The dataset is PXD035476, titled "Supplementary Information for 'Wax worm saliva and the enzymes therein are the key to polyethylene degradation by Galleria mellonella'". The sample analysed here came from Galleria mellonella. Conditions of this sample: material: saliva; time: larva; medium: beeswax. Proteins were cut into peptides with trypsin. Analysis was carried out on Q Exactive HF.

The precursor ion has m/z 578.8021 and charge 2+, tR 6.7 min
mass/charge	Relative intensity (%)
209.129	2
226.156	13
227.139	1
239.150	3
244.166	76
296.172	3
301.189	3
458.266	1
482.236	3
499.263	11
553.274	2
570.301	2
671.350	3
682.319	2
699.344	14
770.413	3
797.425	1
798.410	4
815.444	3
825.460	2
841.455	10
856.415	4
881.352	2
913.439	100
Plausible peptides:
* (cam)-VRADAEVDPK (confidence 50%)
* VRAD(cam)AEVDPK (confidence 20%)
Measured neutral mass: 1155.590 Da
Fragment annotation, taking the likeliest candidate:
ion	m/z
y_2-H2O	226.156
y_2-NH3	227.139
y_2	244.166
b_2-NH3	296.172
y_4	458.266
b_4-NH3	482.236
b_4	499.263
b_5-NH3	553.274
b_5	570.301
a_6	671.350
b_6-NH3	682.319
b_6	699.344
a_7	770.413
b_7	798.410
b_8	913.439